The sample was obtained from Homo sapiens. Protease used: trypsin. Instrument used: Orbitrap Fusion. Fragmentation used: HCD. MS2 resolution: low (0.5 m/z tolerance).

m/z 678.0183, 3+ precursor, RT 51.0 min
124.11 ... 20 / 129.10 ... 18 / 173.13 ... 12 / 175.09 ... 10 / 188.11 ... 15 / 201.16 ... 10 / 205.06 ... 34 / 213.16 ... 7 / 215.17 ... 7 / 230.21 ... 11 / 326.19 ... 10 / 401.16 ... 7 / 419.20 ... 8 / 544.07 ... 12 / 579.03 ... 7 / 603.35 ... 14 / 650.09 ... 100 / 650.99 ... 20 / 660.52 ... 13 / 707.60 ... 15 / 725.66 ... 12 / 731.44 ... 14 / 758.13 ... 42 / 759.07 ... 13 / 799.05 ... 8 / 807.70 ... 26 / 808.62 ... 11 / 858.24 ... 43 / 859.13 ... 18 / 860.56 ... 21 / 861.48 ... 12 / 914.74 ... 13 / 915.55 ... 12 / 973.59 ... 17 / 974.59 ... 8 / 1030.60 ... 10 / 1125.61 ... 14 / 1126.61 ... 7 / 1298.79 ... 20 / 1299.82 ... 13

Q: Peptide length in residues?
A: Length: 18 residues.

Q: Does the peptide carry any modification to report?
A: The answer is yes: oxidation on M2.

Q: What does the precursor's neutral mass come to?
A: 2031.033 Da, calculated as (m/z − 1.00728) × 3.

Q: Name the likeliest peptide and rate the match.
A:
#1 GM[Oxidation]ITVTDPDLIEKSNLNR: near certain

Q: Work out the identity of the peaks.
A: {"y1": 175.09, "b2-NH3": 188.11, "b2": 205.06, "b4": 419.20, "y9++": 544.07, "y5": 603.35, "y11++": 650.09, "y12++": 707.60, "y6": 731.44, "y13++": 758.13, "y14++": 807.70, "y15++": 858.24, "y7": 860.56, "y7 isotope": 861.48, "y16++": 914.74, "y8": 973.59, "y8 isotope": 974.59, "y11": 1298.79, "y11 isotope": 1299.82}